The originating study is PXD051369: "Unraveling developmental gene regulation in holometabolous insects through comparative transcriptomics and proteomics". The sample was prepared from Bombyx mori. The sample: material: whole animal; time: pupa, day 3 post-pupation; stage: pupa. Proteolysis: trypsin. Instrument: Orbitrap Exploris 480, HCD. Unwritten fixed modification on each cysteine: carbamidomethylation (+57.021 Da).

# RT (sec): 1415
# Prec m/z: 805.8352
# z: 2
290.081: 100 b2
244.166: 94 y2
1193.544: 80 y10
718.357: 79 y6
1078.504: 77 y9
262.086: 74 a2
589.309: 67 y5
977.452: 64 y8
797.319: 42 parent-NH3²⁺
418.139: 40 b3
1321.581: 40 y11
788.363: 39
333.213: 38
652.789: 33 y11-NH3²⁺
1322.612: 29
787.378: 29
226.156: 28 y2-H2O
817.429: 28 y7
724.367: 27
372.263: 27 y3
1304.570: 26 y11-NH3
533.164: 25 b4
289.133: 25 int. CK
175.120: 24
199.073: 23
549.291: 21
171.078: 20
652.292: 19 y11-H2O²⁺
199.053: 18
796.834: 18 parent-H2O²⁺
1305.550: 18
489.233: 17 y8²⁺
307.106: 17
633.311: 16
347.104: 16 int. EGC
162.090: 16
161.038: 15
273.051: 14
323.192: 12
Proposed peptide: CEQDTCVEGCKPK 0.99
Elemental formula: C62H103N19O25S3
Calculated mass: 1609.6535 Da
Matched intensity: 73%
Bond coverage: 9 of 12
Protein: Hemocytin (P98092)
Protein positions: 541-553
Taxon: Bombyx mori